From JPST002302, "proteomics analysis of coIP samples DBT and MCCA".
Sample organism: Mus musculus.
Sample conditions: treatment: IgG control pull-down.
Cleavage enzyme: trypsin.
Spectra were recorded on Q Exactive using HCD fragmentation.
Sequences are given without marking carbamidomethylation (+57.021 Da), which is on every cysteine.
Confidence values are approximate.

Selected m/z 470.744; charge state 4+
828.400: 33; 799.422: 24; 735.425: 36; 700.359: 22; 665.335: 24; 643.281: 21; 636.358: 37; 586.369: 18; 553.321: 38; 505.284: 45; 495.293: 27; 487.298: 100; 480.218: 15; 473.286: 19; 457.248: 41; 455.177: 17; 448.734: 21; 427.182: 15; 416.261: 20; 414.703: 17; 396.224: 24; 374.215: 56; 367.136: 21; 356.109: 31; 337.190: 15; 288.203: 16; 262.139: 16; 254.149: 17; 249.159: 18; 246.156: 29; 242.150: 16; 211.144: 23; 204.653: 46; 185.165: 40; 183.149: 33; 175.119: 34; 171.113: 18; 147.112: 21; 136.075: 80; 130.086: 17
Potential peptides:
1. (ac)-KAPGVM(ox)DNPLVM(ox)HQLR, 0.70
2. K(ac)APGVM(ox)DNPLVM(ox)HQLR, 0.25
The fragments leave the site open.
Protein: Myosin-6 (Myh6, Q02566)
Species: Mus musculus
Neutral mass: 1878.947 Da
Identified fragments (top candidate): y1 (175.119), y2 (288.203), y3 (416.261), y4 (553.321), y5 (700.359), y6 (799.422), y8^2 (505.284), y8^3 (337.190), b1 (171.113), b2 (242.150), b4 (396.224), b5 (495.293), y5-CH4SO (636.358), y6-CH4SO (735.425), y8-CH4SO^2 (473.286), internal PGV (254.149), internal PLVM(ox) (457.248)